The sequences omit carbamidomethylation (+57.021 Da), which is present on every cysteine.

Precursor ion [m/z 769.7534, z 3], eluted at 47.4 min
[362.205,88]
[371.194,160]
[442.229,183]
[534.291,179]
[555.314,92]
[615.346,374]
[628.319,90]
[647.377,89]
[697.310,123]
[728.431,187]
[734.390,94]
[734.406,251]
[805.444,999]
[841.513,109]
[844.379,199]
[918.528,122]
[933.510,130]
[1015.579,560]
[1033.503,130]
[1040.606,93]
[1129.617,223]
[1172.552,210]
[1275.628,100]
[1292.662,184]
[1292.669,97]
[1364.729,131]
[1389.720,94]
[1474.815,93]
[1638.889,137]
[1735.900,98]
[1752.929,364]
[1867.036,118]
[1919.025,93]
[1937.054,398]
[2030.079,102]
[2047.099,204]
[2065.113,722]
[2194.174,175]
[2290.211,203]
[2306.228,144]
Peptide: LEQALNFAYKNPIASITASQK
Estimated probability: 0.99
Elemental formula: C104H167N27O32
Calculated monoisotopic mass: 2306.2270 Da
Cleavages seen: 14 of 20
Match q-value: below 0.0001
Peak identities:
362.21,y3
371.19,b3
442.23,b4
534.29,y5
555.31,b5
647.38,y6
734.41,y7
805.44,y8
918.53,y9
933.51,y17++
1015.58,y10
1033.50,b9-NH3
1129.62,y11
1275.63,b11-NH3
1292.66,b11
1389.72,b12
1638.89,y15
1735.90,y16-NH3
1752.93,y16
1919.03,y18-H2O
1937.05,y18
2047.10,y19-H2O
2065.11,y19
2194.17,y20

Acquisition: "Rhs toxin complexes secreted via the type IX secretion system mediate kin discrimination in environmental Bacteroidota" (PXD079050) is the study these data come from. The sample originates from Chryseobacterium nematophagum. Recorded for this sample: material: culture supernatant (secreted proteins); genotype: wild type; time: overnight culture; extract: TCA precipitation. Proteins were proteolysed with trypsin. Source instrument: timsTOF HT.